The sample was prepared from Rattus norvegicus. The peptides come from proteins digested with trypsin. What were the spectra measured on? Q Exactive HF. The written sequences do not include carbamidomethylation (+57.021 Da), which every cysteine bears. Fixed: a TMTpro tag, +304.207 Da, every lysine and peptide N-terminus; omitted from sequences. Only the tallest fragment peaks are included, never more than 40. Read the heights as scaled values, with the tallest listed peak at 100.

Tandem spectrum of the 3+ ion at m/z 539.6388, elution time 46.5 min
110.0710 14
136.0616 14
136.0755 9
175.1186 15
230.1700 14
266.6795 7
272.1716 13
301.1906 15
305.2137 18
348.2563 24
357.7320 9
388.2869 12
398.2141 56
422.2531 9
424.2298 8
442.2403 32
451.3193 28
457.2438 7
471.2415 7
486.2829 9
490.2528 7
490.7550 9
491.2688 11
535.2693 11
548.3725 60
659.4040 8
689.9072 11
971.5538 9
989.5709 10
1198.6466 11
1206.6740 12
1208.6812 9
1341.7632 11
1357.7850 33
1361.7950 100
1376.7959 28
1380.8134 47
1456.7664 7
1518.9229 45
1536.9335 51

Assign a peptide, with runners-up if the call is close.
{"ARS[Phospho]LEQPK": "99%"}

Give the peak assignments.
548.3725 [y2] | 451.3193 [y1] | 348.2563 [a1] | 305.2137 [tag ion] | 301.1906 [b3-H3PO4^2+] | 535.2693 [b6^2+] | 971.5538 [b6-H3PO4] | 486.2829 [b6-H3PO4^2+] | 357.7320 [b4-H3PO4^2+] | 422.2531 [b5-H3PO4^2+] | 659.4040 [y3-NH3] | 266.6795 [b2^2+] | 471.2415 [b5^2+]